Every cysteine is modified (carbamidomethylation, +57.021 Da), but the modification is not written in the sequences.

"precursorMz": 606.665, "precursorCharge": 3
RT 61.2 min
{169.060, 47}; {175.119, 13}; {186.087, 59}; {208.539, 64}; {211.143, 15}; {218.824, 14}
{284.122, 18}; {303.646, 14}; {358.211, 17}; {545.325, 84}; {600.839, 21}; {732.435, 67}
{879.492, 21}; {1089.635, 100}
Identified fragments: 175.119 is y1 +R, 732.435 is y7, 879.492 is y8 +F, 1089.635 is y10 +PL, 545.325 is y10++, 186.087 is b2 +GQ, 358.211 is y7-NH3++, 600.839 is y11-H2O++, 169.060 is b2-NH3, 211.143 is int(PL)
Putative IDs:
1. GQDSVLEPLFSAGTLKR, probability 90%
Formula: C80H132N22O26 | Theoretical neutral mass: 1816.9683 Da | Intensity explained: 80% | Cleavages seen: 5 of 16 | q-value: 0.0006 | Protein: Sugar ABC transporter periplasmic protein (RAM_13120, A0A9R0U7X1) | Residues: 196-212 | Order not fixed by the main ion series: G1-Q2, D3-E7, P8-L9, S11-K16

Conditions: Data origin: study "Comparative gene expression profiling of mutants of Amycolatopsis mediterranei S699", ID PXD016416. Organism(s): Amycolatopsis mediterranei S699. Sample conditions: material: cells. The peptides result from digestion with trypsin. Spectra were acquired on Q Exactive.